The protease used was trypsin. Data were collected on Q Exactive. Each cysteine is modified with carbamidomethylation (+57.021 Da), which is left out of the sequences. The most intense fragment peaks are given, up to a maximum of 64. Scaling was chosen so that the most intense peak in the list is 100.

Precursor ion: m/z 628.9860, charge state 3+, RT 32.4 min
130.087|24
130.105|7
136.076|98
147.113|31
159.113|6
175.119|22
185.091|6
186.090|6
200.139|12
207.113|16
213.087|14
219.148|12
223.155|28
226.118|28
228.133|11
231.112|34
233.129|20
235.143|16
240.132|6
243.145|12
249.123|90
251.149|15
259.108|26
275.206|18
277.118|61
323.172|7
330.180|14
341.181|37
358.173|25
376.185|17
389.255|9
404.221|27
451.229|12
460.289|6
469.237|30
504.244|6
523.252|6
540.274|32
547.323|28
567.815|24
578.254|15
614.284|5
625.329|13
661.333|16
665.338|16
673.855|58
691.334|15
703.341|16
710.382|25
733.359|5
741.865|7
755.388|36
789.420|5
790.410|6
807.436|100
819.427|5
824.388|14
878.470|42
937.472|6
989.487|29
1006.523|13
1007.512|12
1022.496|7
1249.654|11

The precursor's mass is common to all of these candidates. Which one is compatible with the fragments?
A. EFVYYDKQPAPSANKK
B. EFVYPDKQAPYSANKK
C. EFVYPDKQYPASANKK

It's B: EFVYPDKQAPYSANKK.

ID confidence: high
Fragment ions: 147.113 = y1, 275.206 = y2, 389.255 = y3, 460.289 = y4, 547.323 = y5, 710.382 = y6, 807.436 = y7, 404.221 = y7++, 878.470 = y8, 1006.523 = y9, 567.815 = y10++, 1249.654 = y11, 625.329 = y11++, 673.855 = y12++, 755.388 = y13++, 277.118 = b2, 376.185 = b3, 504.244 = b8++, 130.087 = y1-NH3, 789.420 = y7-H2O, 790.410 = y7-NH3, 665.338 = y12-NH3++, 259.108 = b2-H2O, 358.173 = b3-H2O, 249.123 = a2, 185.091 = internal PD-CO, 213.087 = internal PD, 243.145 = internal NK, 341.181 = internal PDK, 469.237 = internal PDKQ, 540.274 = internal PDKQA, 661.333 = internal PYSANK, 136.076 = immonium Y